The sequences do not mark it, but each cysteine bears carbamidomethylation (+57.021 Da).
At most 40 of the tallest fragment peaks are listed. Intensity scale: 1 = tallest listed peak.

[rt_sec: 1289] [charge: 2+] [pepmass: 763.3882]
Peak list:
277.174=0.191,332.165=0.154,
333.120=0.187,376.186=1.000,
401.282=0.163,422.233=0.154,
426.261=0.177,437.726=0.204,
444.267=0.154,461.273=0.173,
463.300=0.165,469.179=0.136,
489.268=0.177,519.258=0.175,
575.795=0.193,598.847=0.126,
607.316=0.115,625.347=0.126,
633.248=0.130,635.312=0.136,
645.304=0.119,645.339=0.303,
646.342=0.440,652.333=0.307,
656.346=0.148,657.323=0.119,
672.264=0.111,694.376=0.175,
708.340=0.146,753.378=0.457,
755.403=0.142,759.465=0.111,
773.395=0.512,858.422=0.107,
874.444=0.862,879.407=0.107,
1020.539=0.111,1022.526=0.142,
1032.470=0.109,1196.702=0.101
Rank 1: IFDIYTQPMELR, probability 90%
PTMs: none; Formula: C70H108N16O20S; Calculated mass: 1524.7647 Da; Precursor mass error: -1.8 ppm; Explained intensity: 50%; Backbone bonds with an ion: 5 of 11; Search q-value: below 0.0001; Protein match: Type I phosphodiesterase/nucleotide pyrophosphatase (Amuc_0396, B2UNC3); Residues: 149-160; Species: Akkermansia muciniphila
Peak identities: 645.339 y(5), 773.395 y(6), 874.444 y(7), 437.726 y(7)++, 519.258 y(8)++, 575.795 y(9)++, 376.186 b(3), 489.268 b(4), 652.333 b(5), 753.378 b(6), 461.273 a(4)

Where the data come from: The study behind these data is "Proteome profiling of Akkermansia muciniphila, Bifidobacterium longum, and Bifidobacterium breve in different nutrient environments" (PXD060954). This one is from Akkermansia muciniphila ATCC BAA-835. Cell pellets lysed in 8 M urea, reduced, FASP alkylation and trypsin digestion, C18 ZipTip desalting; nanoElute C18 (25 cm Aurora) separation on a timsTOF Pro in positive DDA-PASEF mode; spectral counting (NSAF) quantification. Digestion enzyme: trypsin. The data come from timsTOF Pro.